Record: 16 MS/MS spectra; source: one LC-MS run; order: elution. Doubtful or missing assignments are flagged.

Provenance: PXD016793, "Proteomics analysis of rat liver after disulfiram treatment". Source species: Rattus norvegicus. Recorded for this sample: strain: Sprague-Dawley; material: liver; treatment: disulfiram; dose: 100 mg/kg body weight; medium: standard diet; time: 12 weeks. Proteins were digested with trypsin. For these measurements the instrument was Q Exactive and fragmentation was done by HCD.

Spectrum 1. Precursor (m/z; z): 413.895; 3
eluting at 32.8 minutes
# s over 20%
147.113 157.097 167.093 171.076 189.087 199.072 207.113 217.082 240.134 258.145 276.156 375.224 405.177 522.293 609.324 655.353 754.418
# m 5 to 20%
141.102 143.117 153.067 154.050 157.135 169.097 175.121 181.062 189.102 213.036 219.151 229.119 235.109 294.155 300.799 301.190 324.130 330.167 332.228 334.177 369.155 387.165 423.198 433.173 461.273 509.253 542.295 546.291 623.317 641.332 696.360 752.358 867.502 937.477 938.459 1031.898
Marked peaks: y1 (147.113), b2 (157.097), internal-SEI (330.167), y3 (332.228), internal-VH[+57.0215]E (423.198), y4 (461.273), y9^2 (542.295), y5 (655.353), y6 (754.418), y7 (867.502)
Candidates, best first:
1. GVSEIVH[+57.0215]EGKK	70%
2. other	30%
Precursor neutral mass: 1238.663 Da

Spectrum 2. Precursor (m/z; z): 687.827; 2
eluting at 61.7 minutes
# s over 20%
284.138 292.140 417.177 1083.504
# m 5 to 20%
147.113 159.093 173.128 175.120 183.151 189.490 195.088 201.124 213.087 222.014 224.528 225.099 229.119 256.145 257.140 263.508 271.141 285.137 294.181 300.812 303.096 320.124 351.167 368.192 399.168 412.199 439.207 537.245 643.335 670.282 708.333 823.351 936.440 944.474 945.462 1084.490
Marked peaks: y1 (147.113), b3 (292.140), y2 (294.181), b4 (439.207), y6 (708.333), y7 (823.351), y8 (936.440), y9 (1083.504)
Candidates, best first:
1. PGHFLDENGNFK	99%
Molecular formula: C62H87N17O19; Precursor neutral mass: 1373.639 Da; Order taken from the database: P1-H3, E7-N10

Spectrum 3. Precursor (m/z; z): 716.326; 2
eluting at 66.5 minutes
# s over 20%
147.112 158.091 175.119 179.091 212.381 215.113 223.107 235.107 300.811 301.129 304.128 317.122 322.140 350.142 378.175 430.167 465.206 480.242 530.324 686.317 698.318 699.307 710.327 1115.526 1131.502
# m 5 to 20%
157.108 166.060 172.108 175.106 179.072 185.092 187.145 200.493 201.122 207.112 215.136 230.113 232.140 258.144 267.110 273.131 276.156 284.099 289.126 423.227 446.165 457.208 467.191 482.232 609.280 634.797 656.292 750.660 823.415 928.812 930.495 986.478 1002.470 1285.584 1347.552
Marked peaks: y1 (147.112), y2-18 (258.144), y2 (276.156), a2 (289.126), b2 (317.122), y3 (423.227), b3 (446.165), y4 (480.242), y5 (609.280), y10^2 (634.797), y6 (710.327), y7 (823.415), y8 (986.478), y9 (1115.526)
Candidates, best first:
1. YH[+15.9949]EYITEGFEK	65%
2. other	35%
Precursor neutral mass: 1430.637 Da

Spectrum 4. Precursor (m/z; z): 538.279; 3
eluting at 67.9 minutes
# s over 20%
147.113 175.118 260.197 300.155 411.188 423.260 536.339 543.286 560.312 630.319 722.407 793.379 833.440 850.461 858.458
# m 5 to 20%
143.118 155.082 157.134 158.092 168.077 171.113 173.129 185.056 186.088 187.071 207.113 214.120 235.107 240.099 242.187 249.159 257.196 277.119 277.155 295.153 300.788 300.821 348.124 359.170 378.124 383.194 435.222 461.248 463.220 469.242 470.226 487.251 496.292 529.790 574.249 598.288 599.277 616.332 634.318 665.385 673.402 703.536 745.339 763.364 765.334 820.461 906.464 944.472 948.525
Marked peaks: y1 (147.113), internal-QG-28 (158.092), internal-QG (186.088), internal-GE (187.071), y2-18 (242.187), internal-LY-28 (249.159), b2 (257.196), y2 (260.197), internal-FE (277.119), internal-LY (277.155), internal-GEL (300.155), y3 (423.260), internal-GELY (463.220), b4-18 (469.242), b4-17 (470.226), b4 (487.251), y4 (536.339), b5 (634.318), y5 (665.385), y6 (722.407), b6 (763.364), y7-17 (833.440), y7 (850.461)
Candidates, best first:
1. KKN[+0.9840]DFEQGELYLK	65%
2. other	35%
Precursor neutral mass: 1611.815 Da

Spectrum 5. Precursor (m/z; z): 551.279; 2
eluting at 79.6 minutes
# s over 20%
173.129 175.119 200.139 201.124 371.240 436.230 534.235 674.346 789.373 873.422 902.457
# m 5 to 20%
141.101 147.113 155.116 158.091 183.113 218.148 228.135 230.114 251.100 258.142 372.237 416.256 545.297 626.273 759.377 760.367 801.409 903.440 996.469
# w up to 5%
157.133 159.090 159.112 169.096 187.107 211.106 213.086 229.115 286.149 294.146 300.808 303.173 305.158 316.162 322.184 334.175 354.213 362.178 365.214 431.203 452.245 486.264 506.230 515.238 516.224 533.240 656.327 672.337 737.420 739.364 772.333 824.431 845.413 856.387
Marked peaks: y1-17 (158.091), immonium W (159.090), y1 (175.119), a2 (200.139), b2-17 (211.106), b2 (228.135), y3-17 (354.213), y3 (371.240), y4 (486.264), y5 (672.337), y6 (759.377), y7-17 (856.387), y7 (873.422)
Candidates, best first:
1. NLNSWDPVR with an M+1 precursor	99%
Molecular formula: C48H73N15O15; Precursor neutral mass: 1100.543 Da (M+1 peak); Order taken from the database: N1-L2, P7-V8

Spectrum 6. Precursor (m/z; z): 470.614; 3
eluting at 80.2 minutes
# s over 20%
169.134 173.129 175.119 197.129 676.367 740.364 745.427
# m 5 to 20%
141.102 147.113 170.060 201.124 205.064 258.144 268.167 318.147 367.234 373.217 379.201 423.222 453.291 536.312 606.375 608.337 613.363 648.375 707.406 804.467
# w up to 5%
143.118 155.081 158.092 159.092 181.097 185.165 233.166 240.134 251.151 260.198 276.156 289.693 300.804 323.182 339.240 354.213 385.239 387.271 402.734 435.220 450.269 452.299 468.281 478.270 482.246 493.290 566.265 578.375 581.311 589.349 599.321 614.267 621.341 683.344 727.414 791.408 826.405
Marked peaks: y1 (147.113), b2 (323.182), y6^2 (354.213), y7^2 (402.734), y8-18^2 (450.269), b4 (493.290), a5 (578.375), b5-17 (589.349), b5 (606.375), y5 (608.337), y6 (707.406), y7 (804.467)
Candidates, best first:
1. KH[+57.0215]LGLPVFNTVK	25%
2. K[+57.0215]HLGLPVFNTVK	15%
3. other	60%
Precursor neutral mass: 1408.820 Da

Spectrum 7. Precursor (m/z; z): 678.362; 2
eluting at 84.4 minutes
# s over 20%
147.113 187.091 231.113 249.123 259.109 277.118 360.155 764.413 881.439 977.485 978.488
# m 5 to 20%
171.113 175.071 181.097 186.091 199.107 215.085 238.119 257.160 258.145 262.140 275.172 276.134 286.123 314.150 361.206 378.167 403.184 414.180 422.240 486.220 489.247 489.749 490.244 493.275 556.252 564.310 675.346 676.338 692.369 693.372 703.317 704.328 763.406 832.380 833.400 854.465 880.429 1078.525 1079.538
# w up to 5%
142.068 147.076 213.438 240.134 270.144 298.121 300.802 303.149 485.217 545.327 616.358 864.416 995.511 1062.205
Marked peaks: a2 (147.076), y1 (147.113), b2 (175.071), y2 (262.140), b3-18 (270.144), y3 (361.206), b4 (403.184), b10-18^2 (489.247), b10-18^2 M+1 (489.749), y5 (545.327), y6 (616.358), y8 (854.465), b9-18 (864.416), b10 (995.511)
Candidates, best first:
1. SSLDVTHAALVDK	90%
Molecular formula: C58H98N16O21; Precursor neutral mass: 1354.709 Da; Order taken from the database: L3-D4, T6-H7, A9-L10

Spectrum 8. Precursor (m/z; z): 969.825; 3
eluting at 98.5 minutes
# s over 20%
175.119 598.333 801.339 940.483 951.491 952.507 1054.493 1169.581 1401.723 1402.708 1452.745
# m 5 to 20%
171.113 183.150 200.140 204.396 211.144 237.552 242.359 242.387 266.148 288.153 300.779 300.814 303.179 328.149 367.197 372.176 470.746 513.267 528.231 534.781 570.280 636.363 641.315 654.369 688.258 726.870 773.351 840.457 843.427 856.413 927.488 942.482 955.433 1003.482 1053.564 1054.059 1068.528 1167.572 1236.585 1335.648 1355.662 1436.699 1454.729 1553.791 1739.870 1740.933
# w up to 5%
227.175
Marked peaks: y1 (175.119), a2 (183.150), b2 (211.144), internal-SVT (288.153), y2 (303.179), internal-PTE (328.149), y8^2 (470.746), internal-PSVTQ (513.267), internal-PTEEA (528.231), y9^2 (534.781), b5 (570.280), b6 (641.315), internal-PTEEAC[+57.0215] (688.258), y13^2 (726.870), a7 (773.351), b7 (801.339), y7 (843.427), y8 (940.483), b9 (955.433), y20^2 (1053.564), y20^2 M+1 (1054.059), b10 (1054.493), y9 (1068.528), b11 (1167.572), y10 (1169.581), b12-18 (1236.585), b13-18 (1335.648), b14-18 (1436.699), y13 (1452.745), b14 (1454.729), y14 (1553.791), y16 (1739.870)
Candidates, best first:
1. LPTEEAC[+57.0215]PGVLSVTPSVTQPPGKEEQR with an M+1 precursor	98%
Molecular formula: C124H204N34O44S; Precursor neutral mass: 2906.453 Da (M+1 peak); Order taken from the database: L1-P2, T3-E5, P8-G9, S12-V13, P15-V17, P21-E25

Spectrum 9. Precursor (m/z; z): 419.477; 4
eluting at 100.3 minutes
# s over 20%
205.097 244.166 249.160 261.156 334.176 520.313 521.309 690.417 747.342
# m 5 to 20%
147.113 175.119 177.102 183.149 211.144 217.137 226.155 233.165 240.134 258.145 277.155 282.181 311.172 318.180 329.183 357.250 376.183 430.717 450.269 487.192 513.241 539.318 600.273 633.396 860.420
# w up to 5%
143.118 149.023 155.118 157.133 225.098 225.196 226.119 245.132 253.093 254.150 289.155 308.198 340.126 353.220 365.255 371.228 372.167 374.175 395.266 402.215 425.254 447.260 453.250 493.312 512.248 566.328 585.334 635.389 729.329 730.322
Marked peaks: y1 (147.113), b2-18 (240.134), b2 (258.145), y2 (261.156), internal-PLA (282.181), internal-SHN[+0.9840] (340.126), internal-FSH (372.167), y6^2 (374.175), y3 (376.183), internal-PLAL (395.266), y7^2 (430.717), b4-18 (450.269), internal-FSHN[+0.9840] (487.192), y8^2 (512.248), y4 (513.241), b5-18 (521.309), b5 (539.318), y5 (600.273), y6-18 (729.329), y6-17 (730.322), y6 (747.342), y7 (860.420)
Candidates, best first:
1. EKPLALYIFSHN[+0.9840]NK	85%
2. EKPLALYIFSHNN[+0.9840]K	10%
Molecular formula: C78H119N19O22; Precursor neutral mass: 1673.879 Da; Order taken from the database: E1-K2, P3-A5

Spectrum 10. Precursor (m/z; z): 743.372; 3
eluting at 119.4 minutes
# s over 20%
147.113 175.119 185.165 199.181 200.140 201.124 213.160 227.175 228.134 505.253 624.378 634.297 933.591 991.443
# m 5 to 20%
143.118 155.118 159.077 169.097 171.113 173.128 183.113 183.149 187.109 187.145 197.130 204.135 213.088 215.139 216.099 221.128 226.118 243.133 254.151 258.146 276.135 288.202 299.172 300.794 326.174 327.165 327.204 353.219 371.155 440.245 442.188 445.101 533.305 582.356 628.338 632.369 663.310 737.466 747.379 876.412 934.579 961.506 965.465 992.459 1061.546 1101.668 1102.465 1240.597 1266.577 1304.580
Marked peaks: y1 (175.119), y2 (288.202), y4 (505.253), b5 (582.356), y5 (634.297), y6 (747.379), y7 (876.412), b8 (961.506), y8 (991.443), y9-17 (1102.465), y10 (1266.577)
Candidates, best first:
1. KKPDITFMFQDEIEGC[+57.0215]LR with an M+1 precursor	99%
Molecular formula: C98H155N25O30S2; Precursor neutral mass: 2227.094 Da (M+1 peak); Order taken from the database: K1-I5, T6-M8, F9-Q10, G15-C16

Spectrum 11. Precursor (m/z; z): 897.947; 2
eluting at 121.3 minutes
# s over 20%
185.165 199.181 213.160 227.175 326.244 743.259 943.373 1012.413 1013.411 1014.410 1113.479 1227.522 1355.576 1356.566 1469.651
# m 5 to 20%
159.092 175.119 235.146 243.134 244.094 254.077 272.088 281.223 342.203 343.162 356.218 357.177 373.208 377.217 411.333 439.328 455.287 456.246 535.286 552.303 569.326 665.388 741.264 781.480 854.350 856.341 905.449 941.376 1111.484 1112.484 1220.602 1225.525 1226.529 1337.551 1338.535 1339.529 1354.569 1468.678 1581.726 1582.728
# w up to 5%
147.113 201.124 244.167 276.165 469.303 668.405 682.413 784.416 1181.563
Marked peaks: -
Candidates, best first: none found
Precursor neutral mass: 1793.879 Da

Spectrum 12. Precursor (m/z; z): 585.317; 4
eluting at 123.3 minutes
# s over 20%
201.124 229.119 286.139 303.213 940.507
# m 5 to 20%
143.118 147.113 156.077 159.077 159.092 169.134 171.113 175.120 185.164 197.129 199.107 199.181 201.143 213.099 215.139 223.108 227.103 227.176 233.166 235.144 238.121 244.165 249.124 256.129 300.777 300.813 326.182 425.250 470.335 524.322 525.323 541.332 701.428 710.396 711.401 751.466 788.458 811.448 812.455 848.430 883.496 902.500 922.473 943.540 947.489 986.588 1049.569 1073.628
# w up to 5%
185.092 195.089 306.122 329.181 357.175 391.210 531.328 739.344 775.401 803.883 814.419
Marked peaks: a2 (169.134), y1 (175.120), b2 (197.129), y2 (303.213), y4 (531.328), y6 (701.428), b8 (775.401), y7 (788.458), y8 (902.500), b10 (947.489), y9 (1049.569)
Candidates, best first:
1. VPGIHGDVTAVELFNSGILDKR with an M+1 precursor	90%
Molecular formula: C104H169N29O32; Precursor neutral mass: 2337.239 Da (M+1 peak); Order taken from the database: V1-P2, G3-V8, T9-A10, V11-L13, G17-I18, L19-D20

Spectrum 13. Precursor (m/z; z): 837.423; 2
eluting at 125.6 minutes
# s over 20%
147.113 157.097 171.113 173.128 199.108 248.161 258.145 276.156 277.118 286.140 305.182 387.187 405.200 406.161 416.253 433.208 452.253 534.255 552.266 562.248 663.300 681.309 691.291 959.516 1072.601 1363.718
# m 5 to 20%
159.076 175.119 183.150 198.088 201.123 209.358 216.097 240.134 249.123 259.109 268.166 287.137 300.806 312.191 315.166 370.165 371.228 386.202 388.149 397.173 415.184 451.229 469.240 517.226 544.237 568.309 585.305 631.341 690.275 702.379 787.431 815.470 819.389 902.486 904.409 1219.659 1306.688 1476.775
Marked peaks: y1 (147.113), a2 (173.128), b2 (201.123), y2 (248.161), internal-NTA (287.137), y3 (305.182), b3 (315.166), internal-VNTA (386.202), y4 (452.253), b5-18 (469.240), b6-18 (568.309), y6 (690.275), y8 (904.409)
Candidates, best first:
1. TVNTAVALTLSC[+47.9847]FGTK	85%
2. other	15%
Molecular formula: C71H120N18O26S; Precursor neutral mass: 1672.831 Da; Order taken from the database: T1-V2, T4-L8, T9-L10, S11-C12

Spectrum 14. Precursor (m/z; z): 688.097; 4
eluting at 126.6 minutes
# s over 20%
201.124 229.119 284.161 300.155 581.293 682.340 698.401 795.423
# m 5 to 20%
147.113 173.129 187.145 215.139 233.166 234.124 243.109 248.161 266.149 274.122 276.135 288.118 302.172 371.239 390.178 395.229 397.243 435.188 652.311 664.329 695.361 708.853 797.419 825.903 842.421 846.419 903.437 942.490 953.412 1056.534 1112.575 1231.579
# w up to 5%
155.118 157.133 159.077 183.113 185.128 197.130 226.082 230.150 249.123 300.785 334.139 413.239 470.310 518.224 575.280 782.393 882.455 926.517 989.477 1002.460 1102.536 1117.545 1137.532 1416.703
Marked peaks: y1 (147.113), internal-TG (159.077), a2 (173.129), b2-18 (183.113), internal-TI-28 (187.145), internal-TI-18 (197.130), b2 (201.124), internal-TI (215.139), y2-18 (230.150), internal-QN (243.109), y2 (248.161), internal-FT (249.123), internal-IC[+57.0215] (274.122), internal-FQ (276.135), b3-18 (284.161), internal-TGE (288.118), b3 (302.172), internal-GEF (334.139), internal-FQN (390.178), y3 (395.229), b4-18 (397.243), internal-TGEF (435.188), b5 (575.280), y5 (581.293), b12^2 (652.311), y6-18 (664.329), y6 (682.340), b13^2 (708.853), b14^2 (782.393), y7 (795.423), b15^2 (846.419), b16^2 (903.437), y8 (942.490), y9 (1056.534), b10 (1102.536), b13 (1416.703)
Candidates, best first:
1. LSTIC[+57.0215]PGHVHSNIFQNFITGEFTK with an M+2 precursor	99%
Molecular formula: C124H187N33O36S; Precursor neutral mass: 2748.359 Da (M+2 peak); Order taken from the database: L1-S2, I4-C5, P6-H10, S11-N12, G20-E21

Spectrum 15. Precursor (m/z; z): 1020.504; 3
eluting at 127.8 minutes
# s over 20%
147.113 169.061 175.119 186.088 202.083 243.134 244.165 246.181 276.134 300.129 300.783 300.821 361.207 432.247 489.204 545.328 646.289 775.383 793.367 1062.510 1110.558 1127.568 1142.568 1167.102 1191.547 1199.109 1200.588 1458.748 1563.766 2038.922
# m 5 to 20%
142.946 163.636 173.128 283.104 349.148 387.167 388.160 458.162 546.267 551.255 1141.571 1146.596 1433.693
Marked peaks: y1 (147.113), b2-17 (169.061), b2 (186.088), internal-NS (202.083), internal-LE (243.134), y2 (246.181), internal-FQ (276.134), b3-17 (283.104), b3 (300.129), internal-NSF (349.148), y3 (361.207), y4 (432.247), y5 (545.328), y11-17 (1127.568), y21^2 (1142.568), y22^2 (1199.109), b11-17 (1200.588)
Candidates, best first:
1. GQNSFQISLEISYM[+15.9949]GSRPASNMVIADVK with an M+1 precursor	55%
2. GQNSFQISLEISYMGSRPASNM[+15.9949]VIADVK with an M+1 precursor	35%
3. other	10%
Precursor neutral mass: 3058.490 Da (M+1 peak)

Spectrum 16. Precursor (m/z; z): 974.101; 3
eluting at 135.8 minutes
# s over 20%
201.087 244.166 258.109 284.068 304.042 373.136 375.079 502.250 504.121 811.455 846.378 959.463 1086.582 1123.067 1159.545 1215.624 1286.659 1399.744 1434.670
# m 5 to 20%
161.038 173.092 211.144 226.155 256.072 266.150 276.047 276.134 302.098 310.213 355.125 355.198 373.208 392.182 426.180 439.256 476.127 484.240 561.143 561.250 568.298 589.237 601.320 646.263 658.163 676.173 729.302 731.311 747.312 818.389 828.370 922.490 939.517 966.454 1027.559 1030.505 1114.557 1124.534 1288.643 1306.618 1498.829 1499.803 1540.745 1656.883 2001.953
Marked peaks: -
Candidates, best first: unidentified
Precursor neutral mass: 2919.281 Da